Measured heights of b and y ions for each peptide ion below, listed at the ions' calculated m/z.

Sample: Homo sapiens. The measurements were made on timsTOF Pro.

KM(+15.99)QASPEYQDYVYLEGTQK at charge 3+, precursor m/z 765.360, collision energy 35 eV
597.7584|100 b10++
788.3607|89 b7
562.2831|71 y5
281.6452|58 y5++
672.3275|51 y11++
476.2157|50 b8++
469.2531|43 y8++
562.2654|43 b5
675.3672|36 y6
1100.5623|34 y9
275.1714|33 y2
433.2405|30 y4
1357.5729|30 b11
728.8243|28 b12++
838.4305|27 y7
475.2333|27 b4
1215.5892|17 y10
679.2901|15 b11++
937.4989|13 y8
951.4241|8 b8
1074.4832|6 b18++
1194.5095|6 b10

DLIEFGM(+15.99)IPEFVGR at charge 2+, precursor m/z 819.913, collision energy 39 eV
704.3726|100 y6
331.2088|45 y3
822.3702|45 b7
229.1183|36 b2
607.3198|31 y5
342.2024|28 b3
1021.5135|25 y9
618.3134|25 b5
1168.5819|24 y10
471.2449|22 b4
232.1404|20 y2
964.4921|19 y8
675.3348|19 b6
817.4567|17 y7
478.2773|11 y4
935.4543|10 b8
1297.6245|10 y11
1410.7086|5 y12

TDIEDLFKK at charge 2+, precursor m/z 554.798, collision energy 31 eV
779.4298|100 y6
535.3602|82 y4
650.3872|64 y5
574.2355|54 b5
459.2086|45 b4
275.2078|37 y2
330.1660|37 b3
1007.5408|32 y8
962.4829|31 b8
422.2762|28 y3
892.5139|15 y7

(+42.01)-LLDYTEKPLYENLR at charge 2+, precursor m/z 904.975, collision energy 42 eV
905.4615|100 b7
904.4887|86 y7
384.2129|83 b3
777.3665|43 b6
648.3239|42 b5
1032.5836|35 y8
1115.5983|34 b9
402.2459|33 y3
547.2762|32 b4
531.2885|29 y4
1262.6740|19 y10
269.1860|17 b2
1161.6262|17 y9
694.3519|14 y5
807.4359|13 y6
1540.7642|12 y12

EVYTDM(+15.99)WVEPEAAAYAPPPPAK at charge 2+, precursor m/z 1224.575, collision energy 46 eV
606.3610|100 y6
412.2554|39 y4
392.1816|27 b3
1169.4819|27 b9
509.3082|26 y5
608.2562|26 b5
677.3981|24 y7
1040.4393|22 b8
982.5356|21 y10
1408.7107|19 y14
941.3710|18 b7
1053.5728|16 y11
755.2916|15 b6
1279.6681|15 y13
911.4985|14 y9
493.2293|13 b4
840.4614|12 y8
1266.5347|10 b10
315.2027|8 y3
1537.6515|6 b13
1182.6154|4 y12
1693.8584|4 y16
1507.7792|4 y15

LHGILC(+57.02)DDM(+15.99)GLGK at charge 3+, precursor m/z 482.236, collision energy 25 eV
308.1717|100 b3
251.1503|96 b2
534.3398|90 b5
911.3597|80 y8
809.3975|78 b7
521.2752|73 y5
374.2398|70 y4
421.2558|67 b4
751.3291|62 y7
1024.4438|53 y9
924.4244|42 b8
636.3021|40 y6
694.3705|20 b6
1137.5278|14 y10

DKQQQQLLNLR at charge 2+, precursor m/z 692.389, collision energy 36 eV
1012.5898|100 y8
756.4727|87 y6
884.5312|77 y7
372.1878|74 b3
515.3300|73 y4
628.4141|60 y5
244.1292|57 b2
1140.6484|44 y9
982.5316|43 b8
288.2030|38 y2
402.2459|35 y3
756.3635|33 b6
500.2463|27 b4
869.4476|19 b7
628.3049|15 b5

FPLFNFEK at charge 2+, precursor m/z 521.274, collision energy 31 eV
684.3351|100 y5
797.4192|46 y6
423.2238|37 y3
619.3239|34 b5
358.2125|25 b3
537.2667|24 y4
894.4720|20 y7
276.1554|18 y2
895.4349|4 b7
245.1284|3 b2
505.2809|3 b4
766.3923|3 b6

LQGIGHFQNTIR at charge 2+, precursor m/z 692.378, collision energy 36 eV
631.3522|100 y5
778.4206|89 y6
299.1714|82 b3
412.2554|58 b4
972.5010|54 y8
503.2936|52 y4
1142.6066|33 y10
995.5057|31 b9
915.4796|29 y7
1085.5851|13 y9
606.3358|12 b6

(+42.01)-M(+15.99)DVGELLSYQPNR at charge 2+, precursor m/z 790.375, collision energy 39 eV
305.0802|100 b2
386.2146|96 y3
764.3686|91 y6
590.2126|85 b5
461.1701|70 b4
404.1486|65 b3
677.3365|65 y5
877.4526|59 y7
703.2967|52 b6
1176.6007|48 y10
816.3808|45 b7
1119.5793|42 y9
1390.6962|38 y12
289.1619|34 y2
514.2732|33 y4
990.5367|33 y8

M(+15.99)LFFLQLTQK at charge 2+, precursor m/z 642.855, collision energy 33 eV
408.1952|100 b3
730.4457|52 y6
376.2191|40 y3
261.1267|39 b2
489.3031|36 y4
617.3617|32 y5
796.4062|32 b6
1138.5966|30 b9
909.4903|24 b7
555.2635|18 b4
877.5142|17 y7
1024.5826|17 y8
668.3477|7 b5

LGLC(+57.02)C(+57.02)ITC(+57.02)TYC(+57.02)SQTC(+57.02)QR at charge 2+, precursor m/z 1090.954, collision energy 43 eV
284.1969|100 b3
978.4205|70 b8
717.3422|68 b6
692.3145|57 y5
779.3464|54 y6
444.2275|50 b4
1363.5188|49 y10
818.3899|48 b7
463.2082|45 y3
1577.6505|42 y12
303.1775|41 y2
939.3771|40 y7
1242.5316|31 b10
604.2582|30 b5
564.2559|25 y4
1079.4683|25 b9
1203.4882|24 y9
1102.4404|14 y8

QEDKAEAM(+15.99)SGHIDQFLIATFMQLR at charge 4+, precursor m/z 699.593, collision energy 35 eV
547.3021|100 y4
694.3705|72 y5
778.8359|68 b14++
416.2616|55 y3
795.4182|50 y6
866.4553|47 y7
490.2733|45 y8++
600.7511|39 b11++
714.8066|37 b13++
398.2127|34 y6++
373.1354|32 b3
908.9122|29 b16++
288.2030|28 y2
852.3701|28 b15++
1063.4360|27 b10
965.4542|25 b17++
979.5394|23 y8
772.3472|21 b7
1313.5791|20 b12
460.1949|18 b8++
1092.6234|17 y9
798.4343|6 y13++
1200.4950|6 b11